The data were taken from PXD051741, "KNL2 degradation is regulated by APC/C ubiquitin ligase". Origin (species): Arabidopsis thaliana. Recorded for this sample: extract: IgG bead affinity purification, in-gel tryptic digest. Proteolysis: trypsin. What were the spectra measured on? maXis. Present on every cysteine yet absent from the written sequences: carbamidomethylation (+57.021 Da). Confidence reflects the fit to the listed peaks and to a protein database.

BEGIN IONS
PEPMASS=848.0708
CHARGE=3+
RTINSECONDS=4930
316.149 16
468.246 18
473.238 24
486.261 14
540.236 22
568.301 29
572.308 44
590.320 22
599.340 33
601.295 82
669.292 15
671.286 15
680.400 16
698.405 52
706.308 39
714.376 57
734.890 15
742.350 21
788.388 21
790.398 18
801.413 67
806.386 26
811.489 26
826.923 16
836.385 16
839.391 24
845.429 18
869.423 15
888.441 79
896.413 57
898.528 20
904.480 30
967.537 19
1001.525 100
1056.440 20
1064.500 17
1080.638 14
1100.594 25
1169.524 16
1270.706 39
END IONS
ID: [+42.0106]-LSFTVSEPEDLLLCGGLESYDR (uncertain)
Neutral mass: 2541.191 Da
Annotated peaks:
540.236 → y4+
669.292 → y5+
839.391 → y7+
896.413 → y8+
1056.440 → y9+
1169.524 → y10+
590.320 → b5+
806.386 → b7+
473.238 → b4-H2O+
572.308 → b5-H2O+
788.388 → b7-H2O+
316.149 → int VSE
568.301 → int PEDLL